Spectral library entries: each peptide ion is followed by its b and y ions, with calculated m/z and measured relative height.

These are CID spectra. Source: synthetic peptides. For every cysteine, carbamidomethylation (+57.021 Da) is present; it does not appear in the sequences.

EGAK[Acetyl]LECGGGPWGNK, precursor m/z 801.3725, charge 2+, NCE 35
258.108 = 10 (b3)
261.156 = 30 (y2)
318.177 = 200 (y3)
415.689 = 30 (b7(2+))
428.214 = 70 (b4)
466.706 = 10 (y9(2+))
504.257 = 20 (y4)
541.298 = 100 (b5)
587.769 = 20 (y11(2+))
601.309 = 180 (y5)
642.788 = 30 (b12(2+))
658.331 = 180 (y6)
670.341 = 150 (b6)
671.298 = 30 (b13(2+))
672.822 = 190 (y12(2+))
708.340 = 70 (y13(2+))
715.352 = 150 (y7)
728.320 = 10 (b14(2+))
736.851 = 40 (y14(2+))
772.374 = 430 (y8)
830.371 = 50 (b7)
887.393 = 20 (b8)
932.404 = 779 (y9)
944.414 = 50 (b9)
1001.436 = 70 (b10)
1061.447 = 999 (y10)
1098.488 = 20 (b11)
1174.531 = 579 (y11)
1284.568 = 200 (b12)
1341.589 = 50 (b13)
1344.636 = 20 (y12)
1455.632 = 110 (b14)

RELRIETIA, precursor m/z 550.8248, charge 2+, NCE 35
203.139 = 40 (y2)
278.172 = 230 (b4(2+))
286.151 = 150 (b2)
304.187 = 30 (y3)
334.714 = 20 (b5(2+))
351.711 = 20 (y6(2+))
399.235 = 999 (b3)
408.253 = 120 (y7(2+))
433.229 = 30 (y4)
449.759 = 480 (b7(2+))
472.774 = 190 (y8(2+))
506.301 = 529 (b8(2+))
555.336 = 20 (b4)
668.420 = 260 (b5)
702.414 = 60 (y6)
797.463 = 160 (b6)
815.499 = 470 (y7)
898.510 = 20 (b7)
944.541 = 190 (y8)

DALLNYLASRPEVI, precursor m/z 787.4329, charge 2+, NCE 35
231.170 = 10 (y2)
300.155 = 30 (b3)
413.239 = 20 (b4)
457.266 = 529 (y4)
524.295 = 10 (y9(2+))
527.282 = 20 (b5)
559.304 = 30 (b10(2+))
581.317 = 40 (y10(2+))
607.830 = 10 (b11(2+))
613.367 = 180 (y5)
672.351 = 60 (b12(2+))
690.346 = 70 (b6)
694.401 = 20 (y12(2+))
700.399 = 170 (y6)
721.886 = 599 (b13(2+))
729.919 = 20 (y13(2+))
771.436 = 160 (y7)
803.430 = 30 (b7)
874.467 = 80 (b8)
884.520 = 100 (y8)
961.499 = 120 (b9)
1047.583 = 40 (y9)
1117.600 = 999 (b10)
1161.626 = 70 (y10)
1274.710 = 20 (y11)
1343.695 = 40 (b12)

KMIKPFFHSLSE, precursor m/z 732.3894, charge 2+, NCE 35
235.092 = 40 (y2)
260.143 = 30 (b2)
348.177 = 20 (y3)
373.227 = 120 (b3)
435.209 = 30 (y4)
482.232 = 10 (y8(2+))
501.322 = 210 (b4)
515.289 = 50 (b8(2+))
546.280 = 140 (y9(2+))
558.805 = 190 (b9(2+))
572.267 = 260 (y5)
598.375 = 30 (b5)
602.822 = 190 (y10(2+))
615.347 = 430 (b10(2+))
658.863 = 999 (b11(2+))
668.342 = 270 (y11(2+))
719.336 = 60 (y6)
745.443 = 70 (b6)
866.404 = 20 (y7)
892.511 = 90 (b7)
963.457 = 480 (y8)
1029.570 = 180 (b8)
1091.552 = 150 (y9)
1116.602 = 40 (b9)
1204.636 = 100 (y10)
1229.686 = 10 (b10)
1316.718 = 60 (b11)
1335.677 = 120 (y11)

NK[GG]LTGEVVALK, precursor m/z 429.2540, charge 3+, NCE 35
147.113 = 40 (y1)
215.655 = 60 (y4(2+))
235.640 = 40 (b3(2+))
260.197 = 90 (y2)
265.189 = 110 (y5(2+))
286.164 = 80 (b4(2+))
314.674 = 10 (b5(2+))
329.710 = 70 (y6(2+))
331.234 = 210 (y3)
357.188 = 360 (b2)
358.221 = 140 (y7(2+))
379.196 = 210 (b6(2+))
408.745 = 170 (y8(2+))
430.302 = 20 (y4)
465.287 = 400 (y9(2+))
470.272 = 100 (b3)
478.264 = 90 (b8(2+))
513.783 = 50 (b9(2+))
529.371 = 999 (y5)
570.325 = 50 (b10(2+))
571.320 = 100 (b4)
586.356 = 100 (y10(2+))
628.341 = 20 (b5)
658.413 = 30 (y6)
715.435 = 140 (y7)
757.384 = 110 (b6)
816.483 = 40 (y8)
856.452 = 40 (b7)

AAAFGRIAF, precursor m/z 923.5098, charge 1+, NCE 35
361.187 = 90 (b4)
418.208 = 70 (b5)
506.309 = 40 (y4)
563.330 = 90 (y5)
574.310 = 999 (b6)
687.394 = 230 (b7)
710.398 = 110 (y6)
758.431 = 619 (b8)
781.436 = 130 (y7)
852.473 = 40 (y8)

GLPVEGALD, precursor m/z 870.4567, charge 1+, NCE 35
367.234 = 30 (b4)
496.277 = 80 (b5)
504.230 = 100 (y5)
553.298 = 180 (b6)
624.335 = 470 (b7)
700.351 = 799 (y7)
737.419 = 999 (b8)
813.435 = 40 (y8)

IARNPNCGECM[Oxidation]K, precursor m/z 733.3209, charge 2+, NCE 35
294.148 = 120 (y2)
341.230 = 250 (b3)
454.179 = 270 (y3)
455.272 = 320 (b4)
506.735 = 20 (b9(2+))
552.325 = 20 (b5)
563.210 = 50 (y9(2+))
586.750 = 110 (b10(2+))
640.243 = 260 (y5)
641.260 = 290 (y10(2+))
660.268 = 120 (b11(2+))
666.368 = 390 (b6)
676.779 = 170 (y11(2+))
800.274 = 260 (y6)
826.399 = 410 (b7)
883.420 = 120 (b8)
914.316 = 110 (y7)
1011.369 = 400 (y8)
1012.463 = 999 (b9)
1125.412 = 120 (y9)
1172.494 = 260 (b10)
1281.513 = 20 (y10)
1319.529 = 110 (b11)

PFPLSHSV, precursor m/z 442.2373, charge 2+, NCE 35
205.118 = 20 (y2)
245.128 = 430 (b2)
320.177 = 90 (y6(2+))
340.182 = 30 (b6(2+))
342.181 = 20 (b3)
383.698 = 210 (b7(2+))
393.711 = 20 (y7(2+))
429.209 = 20 (y4)
542.297 = 20 (b5)
639.346 = 999 (y6)
679.356 = 20 (b6)
766.388 = 20 (b7)
786.414 = 10 (y7)

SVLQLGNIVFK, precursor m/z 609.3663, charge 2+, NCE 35
187.108 = 50 (b2)
294.181 = 250 (y2)
300.192 = 110 (b3)
339.203 = 40 (y6(2+))
393.250 = 200 (y3)
428.250 = 130 (b4)
459.774 = 60 (y8(2+))
506.334 = 80 (y4)
516.316 = 979 (y9(2+))
541.334 = 350 (b5)
565.850 = 10 (y10(2+))
598.356 = 60 (b6)
620.377 = 100 (y5)
677.398 = 999 (y6)
712.399 = 20 (b7)
790.482 = 490 (y7)
825.483 = 110 (b8)
918.541 = 270 (y8)
924.551 = 220 (b9)
1031.625 = 120 (y9)
1071.620 = 90 (b10)